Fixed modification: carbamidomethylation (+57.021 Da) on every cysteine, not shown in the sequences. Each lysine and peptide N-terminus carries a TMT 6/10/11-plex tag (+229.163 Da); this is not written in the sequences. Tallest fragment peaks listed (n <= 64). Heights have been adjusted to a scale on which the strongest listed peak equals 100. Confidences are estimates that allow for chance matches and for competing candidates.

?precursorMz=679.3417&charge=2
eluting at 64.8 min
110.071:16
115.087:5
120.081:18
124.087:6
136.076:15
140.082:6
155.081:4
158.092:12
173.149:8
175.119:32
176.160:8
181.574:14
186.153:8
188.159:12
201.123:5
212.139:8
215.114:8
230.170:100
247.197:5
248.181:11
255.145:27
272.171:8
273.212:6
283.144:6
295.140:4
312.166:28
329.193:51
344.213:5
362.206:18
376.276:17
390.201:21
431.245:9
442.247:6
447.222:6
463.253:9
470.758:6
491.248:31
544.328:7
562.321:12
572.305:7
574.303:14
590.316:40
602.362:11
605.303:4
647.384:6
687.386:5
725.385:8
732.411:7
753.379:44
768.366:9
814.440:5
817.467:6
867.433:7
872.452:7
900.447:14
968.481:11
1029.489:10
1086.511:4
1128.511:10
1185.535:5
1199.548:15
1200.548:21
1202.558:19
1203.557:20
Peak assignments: 175.12 (y1 +R); 272.17 (y2 +P); 329.19 (y3 +G); 605.30 (y5 +FE); 768.37 (y6 +Y); 867.43 (y7 +V); 968.48 (y8 +T); 390.20 (b1 +C); 491.25 (b2 +T); 590.32 (b3 +V); 753.38 (b4 +Y); 900.45 (b5 +F); 1029.49 (b6 +E); 1086.51 (b7 +G); 158.09 (y1-NH3); 255.15 (y2-NH3); 312.17 (y3-NH3); 572.31 (b3-H2O); 362.21 (a1); 463.25 (a2); 562.32 (a3); 725.39 (a4); 872.45 (a5); 155.08 (int(GP)); 201.12 (int(TV)); 120.08 (imm F); 136.08 (imm Y); 230.17 (whole tag)
Best candidate: CTVYFEGPR
Match confidence: firm
Mods: only the fixed ones; Chemical formula: C58[13C]4H93N14[15N]O17S; Theoretical neutral mass: 1356.6699 Da; Mass error: -0.8 ppm; Explained intensity: 63%; Protein match: Prolow-density lipoprotein receptor-related protein 1 (Lrp1, Q91ZX7); Protein positions: 4331-4339; Order taken from the database: none

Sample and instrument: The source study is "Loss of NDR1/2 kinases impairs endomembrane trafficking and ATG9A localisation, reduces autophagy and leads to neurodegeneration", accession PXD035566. Sampled organism(s): Mus musculus. The sample: strain: C57BL/6J background; material: hippocampus; time: postnatal day 20; extract: total proteome (phospho-enrichment flow-through), high-pH reversed-phase fraction; tmt mix: 5 control and 5 Ndr1/2 double knockout hippocampi; fraction: high-pH fraction 4. Enzyme: trypsin. Mass spectrometer: Orbitrap Eclipse. Fragmentation method: HCD.